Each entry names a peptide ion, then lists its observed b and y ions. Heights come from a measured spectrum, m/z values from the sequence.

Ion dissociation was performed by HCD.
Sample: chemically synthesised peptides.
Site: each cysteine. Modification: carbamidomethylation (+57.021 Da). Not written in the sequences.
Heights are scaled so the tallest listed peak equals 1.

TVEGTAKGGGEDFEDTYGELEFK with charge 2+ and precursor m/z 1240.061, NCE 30
147.113|0.190 y1,
201.123|0.280 b2,
294.181|1.000 y2,
330.166|0.060 b3,
423.224|0.320 y3,
488.235|0.080 b5,
536.308|0.440 y4,
559.272|0.150 b6,
665.350|0.090 y5,
687.367|0.060 b7,
722.372|0.510 y6,
744.389|0.240 b8,
797.847|0.050 b16^2,
801.410|0.140 b9,
885.435|0.290 y7,
960.929|0.310 y17^2,
986.483|0.540 y8,
987.474|0.340 b11,
996.447|0.180 y18^2,
1046.971|0.060 y19^2,
1075.482|0.290 y20^2,
1101.510|0.190 y9,
1102.501|0.400 b12,
1140.003|0.320 y21^2,
1230.552|0.050 y10,
1377.621|0.250 y11,
1378.612|0.200 b14,
1492.648|0.060 y12,
1493.639|0.160 b15,
1735.733|0.060 y15,
1792.755|0.230 y16

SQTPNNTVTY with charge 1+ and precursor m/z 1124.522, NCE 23
317.146|0.020 b3,
528.241|0.050 b5,
597.288|0.020 y5,
642.284|0.090 b6,
743.332|0.210 b7,
808.384|1.000 y7,
842.400|0.500 b8,
909.431|0.350 y8,
943.448|0.270 b9

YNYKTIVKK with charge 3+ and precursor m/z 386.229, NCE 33
147.113|1.000 y1,
275.208|0.850 y2,
278.114|0.380 b2,
358.755|0.050 y6^2,
374.276|0.600 y3,
440.287|0.140 y7^2,
441.177|0.050 b3,
487.360|0.220 y4,
497.308|0.170 y8^2,
588.408|0.730 y5,
670.320|0.080 b5,
716.503|0.430 y6,
879.566|0.060 y7